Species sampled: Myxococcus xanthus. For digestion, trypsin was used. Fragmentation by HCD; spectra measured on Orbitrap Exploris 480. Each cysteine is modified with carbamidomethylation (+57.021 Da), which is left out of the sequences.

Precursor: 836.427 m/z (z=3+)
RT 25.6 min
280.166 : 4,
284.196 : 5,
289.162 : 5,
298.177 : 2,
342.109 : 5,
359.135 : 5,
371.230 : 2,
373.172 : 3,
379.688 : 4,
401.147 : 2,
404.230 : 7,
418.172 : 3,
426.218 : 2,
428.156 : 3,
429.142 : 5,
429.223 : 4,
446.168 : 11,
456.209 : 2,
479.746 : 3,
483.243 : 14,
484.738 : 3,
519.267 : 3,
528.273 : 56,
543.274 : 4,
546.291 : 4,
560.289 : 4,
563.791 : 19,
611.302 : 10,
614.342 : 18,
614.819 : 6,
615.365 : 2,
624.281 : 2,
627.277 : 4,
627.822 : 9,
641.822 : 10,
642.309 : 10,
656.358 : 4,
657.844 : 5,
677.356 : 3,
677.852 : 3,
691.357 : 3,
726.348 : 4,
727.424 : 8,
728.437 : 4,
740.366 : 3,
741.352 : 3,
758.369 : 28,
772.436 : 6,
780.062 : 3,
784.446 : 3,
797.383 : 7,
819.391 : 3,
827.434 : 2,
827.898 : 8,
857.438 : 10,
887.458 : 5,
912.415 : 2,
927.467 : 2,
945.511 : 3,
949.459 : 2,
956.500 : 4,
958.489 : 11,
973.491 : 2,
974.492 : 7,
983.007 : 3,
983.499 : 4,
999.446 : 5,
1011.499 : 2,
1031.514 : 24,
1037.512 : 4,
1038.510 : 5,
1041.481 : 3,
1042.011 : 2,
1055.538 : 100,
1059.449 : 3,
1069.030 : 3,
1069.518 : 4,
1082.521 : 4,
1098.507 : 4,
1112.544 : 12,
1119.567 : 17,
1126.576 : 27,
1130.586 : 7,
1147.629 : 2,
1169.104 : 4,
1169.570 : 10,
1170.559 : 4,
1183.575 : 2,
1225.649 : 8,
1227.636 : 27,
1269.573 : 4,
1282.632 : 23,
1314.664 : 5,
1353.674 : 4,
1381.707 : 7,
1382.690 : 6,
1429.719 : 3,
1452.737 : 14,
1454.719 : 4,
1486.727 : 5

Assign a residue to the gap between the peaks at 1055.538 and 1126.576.
Gap 71.038: alanine (A), residue mass 71.037.

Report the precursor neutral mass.
2506.259 Da, which is the difference m/z − 1.00728 multiplied by 3.

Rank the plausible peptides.
VALSGDLKDGYYVAPTVFQGHNR - 0.99

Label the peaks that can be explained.
1055.538 (y9), 528.273 (y9++), 758.369 (y6), 1126.576 (y10), 1031.514 (y18-H2O++), 1282.632 (b12), 563.791 (y10++), 1119.567 (b11), 483.243 (y4), 1452.737 (b14), 1112.544 (y20++), 958.489 (y8), 611.302 (y5), 857.438 (y7), 641.822 (b12++), 1225.649 (y11), 1381.707 (b13), 974.492 (y17-NH3++), 284.196 (b3), 289.162 (y2), 1038.510 (y9-NH3), 280.166 (PTV-H2O internal), 656.358 (b7), 543.274 (b6), 560.289 (b11++), 956.500 (b10), 379.688 (y6++), 429.223 (y7++), 479.746 (y8++), 691.357 (b13++), 519.267 (y9-H2O++), 1069.030 (y19++), 983.007 (y17++), 373.172 (LSGD internal), 741.352 (y6-NH3), 371.230 (b4), 426.218 (y3), 298.177 (PTV internal)
Probable co-eluting peptide: WGDSPVGSDGTPLWAK, charge 2, m/z 836.90; its peaks: 359.135 (b3), 404.230 (y3), 446.168 (b4), 772.436 (y7), 887.458 (y8), 1130.586 (y11), 1227.636 (y12), 1269.573 (b13), 1314.664 (y13), 1486.727 (y15)